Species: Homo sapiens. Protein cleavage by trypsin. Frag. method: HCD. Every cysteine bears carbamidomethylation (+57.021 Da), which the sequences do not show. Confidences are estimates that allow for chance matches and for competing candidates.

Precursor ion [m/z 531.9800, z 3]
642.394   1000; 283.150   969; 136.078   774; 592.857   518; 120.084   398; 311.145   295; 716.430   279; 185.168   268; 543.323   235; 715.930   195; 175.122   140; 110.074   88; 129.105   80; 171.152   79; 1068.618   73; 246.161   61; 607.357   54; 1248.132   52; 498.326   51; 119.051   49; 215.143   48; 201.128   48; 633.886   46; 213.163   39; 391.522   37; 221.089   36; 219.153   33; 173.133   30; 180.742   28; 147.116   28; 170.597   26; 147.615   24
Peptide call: YFVVTNNQLLRVK
Assignment confidence: strong
Theoretical neutral mass: 1592.9039 Da
Mass error: +9.0 ppm
Intensity explained: 58%
Cleavages seen: 4 of 12
Residues the ladder does not order: T5-K13
Fragment annotation:
m/z 120.084: imm F
m/z 136.078: imm Y
m/z 543.323: y9^2+
m/z 592.857: y10^2+
m/z 633.886: y11-17^2+
m/z 642.394: y11^2+
m/z 715.930: y12^2+
m/z 716.430: y12^2+ 13C
m/z 1068.618: y9-17